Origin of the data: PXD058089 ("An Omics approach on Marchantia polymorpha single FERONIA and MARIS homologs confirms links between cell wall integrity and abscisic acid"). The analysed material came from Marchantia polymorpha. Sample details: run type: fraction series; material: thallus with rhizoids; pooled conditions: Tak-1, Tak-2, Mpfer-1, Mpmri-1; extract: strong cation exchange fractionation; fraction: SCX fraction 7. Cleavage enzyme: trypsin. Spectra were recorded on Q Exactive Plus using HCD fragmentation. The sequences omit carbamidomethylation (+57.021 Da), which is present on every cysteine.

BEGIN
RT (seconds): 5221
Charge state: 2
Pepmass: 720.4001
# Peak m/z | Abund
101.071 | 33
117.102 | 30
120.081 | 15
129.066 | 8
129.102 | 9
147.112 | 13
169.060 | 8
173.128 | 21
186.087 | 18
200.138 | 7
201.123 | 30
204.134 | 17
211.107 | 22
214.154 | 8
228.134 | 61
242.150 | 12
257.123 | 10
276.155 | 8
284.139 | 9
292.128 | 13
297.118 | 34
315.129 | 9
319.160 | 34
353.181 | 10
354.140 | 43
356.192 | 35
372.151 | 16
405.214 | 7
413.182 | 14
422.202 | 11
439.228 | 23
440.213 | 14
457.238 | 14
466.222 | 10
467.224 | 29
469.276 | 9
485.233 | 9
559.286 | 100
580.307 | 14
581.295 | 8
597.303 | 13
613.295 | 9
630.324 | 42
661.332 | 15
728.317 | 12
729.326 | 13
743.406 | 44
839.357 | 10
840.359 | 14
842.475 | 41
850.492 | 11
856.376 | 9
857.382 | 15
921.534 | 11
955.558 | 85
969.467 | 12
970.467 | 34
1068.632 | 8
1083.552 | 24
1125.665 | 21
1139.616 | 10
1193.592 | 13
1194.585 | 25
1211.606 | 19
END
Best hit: EGQGILVLAPWEK, confident
Molecular formula: C67H106N16O19
Share of listed intensity explained: 52%
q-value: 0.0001
Residues whose order the peaks leave open: E1-Q3, P10-W11
Peaks accounted for: {"147.112": "y1 +K", "276.155": "y2 +E", "559.286": "y4 +PW", "630.324": "y5 +A", "743.406": "y6 +L", "842.475": "y7 +V", "955.558": "y8 +L", "1125.665": "y10 +GI", "315.129": "b3 +EGQ", "372.151": "b4 +G", "485.233": "b5 +I", "129.102": "y1-H2O", "613.295": "y5-NH3", "469.276": "y8-H2O++", "169.060": "b2-H2O", "297.118": "b3-H2O", "354.140": "b4-H2O", "467.224": "b5-H2O", "580.307": "b6-H2O", "581.295": "b6-NH3", "457.238": "a5", "186.087": "internal GQ", "284.139": "internal PW", "356.192": "internal GQGI", "413.182": "internal PWE", "101.071": "imm. Q"}